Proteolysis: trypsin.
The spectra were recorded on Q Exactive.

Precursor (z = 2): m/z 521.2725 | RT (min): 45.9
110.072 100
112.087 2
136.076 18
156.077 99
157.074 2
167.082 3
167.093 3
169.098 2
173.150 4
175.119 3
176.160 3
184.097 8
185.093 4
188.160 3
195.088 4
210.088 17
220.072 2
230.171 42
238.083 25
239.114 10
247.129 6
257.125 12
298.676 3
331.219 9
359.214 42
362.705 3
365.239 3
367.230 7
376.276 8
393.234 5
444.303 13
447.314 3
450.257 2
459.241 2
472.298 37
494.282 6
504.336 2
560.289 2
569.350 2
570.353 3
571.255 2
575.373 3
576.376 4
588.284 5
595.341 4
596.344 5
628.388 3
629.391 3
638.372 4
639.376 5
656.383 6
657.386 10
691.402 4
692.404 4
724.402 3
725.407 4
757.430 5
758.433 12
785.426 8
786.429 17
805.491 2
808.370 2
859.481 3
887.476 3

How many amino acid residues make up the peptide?
Length: 7 residues.

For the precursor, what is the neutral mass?
1040.530 Da = 2 × (m/z − 1.00728).

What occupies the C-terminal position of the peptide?
It is histidine (H).

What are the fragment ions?
110.072 (imm H), 156.077 (y1), 167.082 (internal PS-H2O), 185.093 (internal PS), 230.171 (intact tag), 239.114 (y2-H2O), 257.125 (y2), 331.219 (a1), 359.214 (b1), 444.303 (a2), 472.298 (b2), 569.350 (b3), 628.388 (a4), 638.372 (b4-H2O), 656.383 (b4), 757.430 (a5), 785.426 (b5)

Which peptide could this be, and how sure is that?
(tmt)-EIPSETH
Posterior probability: 98%
Alternative assignments: -